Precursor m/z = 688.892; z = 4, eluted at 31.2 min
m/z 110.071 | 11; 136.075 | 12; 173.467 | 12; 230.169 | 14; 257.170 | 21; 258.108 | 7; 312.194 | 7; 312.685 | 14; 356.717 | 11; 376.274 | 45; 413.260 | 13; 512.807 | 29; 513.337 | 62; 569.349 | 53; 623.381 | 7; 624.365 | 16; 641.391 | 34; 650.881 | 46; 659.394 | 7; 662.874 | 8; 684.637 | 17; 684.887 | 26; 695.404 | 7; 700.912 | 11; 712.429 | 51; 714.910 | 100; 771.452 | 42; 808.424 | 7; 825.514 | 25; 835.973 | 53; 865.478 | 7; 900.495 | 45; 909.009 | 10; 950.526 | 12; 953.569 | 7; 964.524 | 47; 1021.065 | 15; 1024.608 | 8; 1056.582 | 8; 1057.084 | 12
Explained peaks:
* 110.071 = H immonium
* 136.075 = Y immonium
* 230.169 = cleaved tag
* 257.170 = y2++
* 258.108 = internal EQ
* 312.194 = internal PTL
* 312.685 = y3-NH3++
* 356.717 = y4++
* 376.274 = y1
* 413.260 = b5++
* 512.807 = b7++
* 513.337 = y2
* 569.349 = b8++
* 623.381 = y3-H2O
* 624.365 = y3-NH3
* 641.391 = y3
* 650.881 = b9++
* 662.874 = y9++
* 684.637 = p-NH3++++
* 684.887 = p-NH3++++ isotope
* 695.404 = y4-NH3
* 712.429 = y4
* 714.910 = b10++
* 771.452 = b11++
* 825.514 = b5
* 835.973 = b12++
* 900.495 = b13++
* 953.569 = y6
* 964.524 = b14++
* 1021.065 = b15++
* 1024.608 = b7
* 1056.582 = b16++
* 1057.084 = b16++ isotope
Leading candidate: [+229.1629]-RPTLQAQLYQLEEQLAQHK[+229.1629]
How sure: confident
Formula: C117[13C]8H204N32[15N]2O35
Monoisotopic mass: 2751.5437 Da
Taxon: Chaetomium thermophilum

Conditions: The sample is from Thermochaetoides thermophila. Conditions of this sample: strain: CGMCC 3.17990; material: mycelium; medium: CCM medium; time: 3 days growth; temperature: 30, 50 and 55 °C mixed in one TMT set; fraction: 13. Protease: trypsin. Measured on Q Exactive Plus (HCD).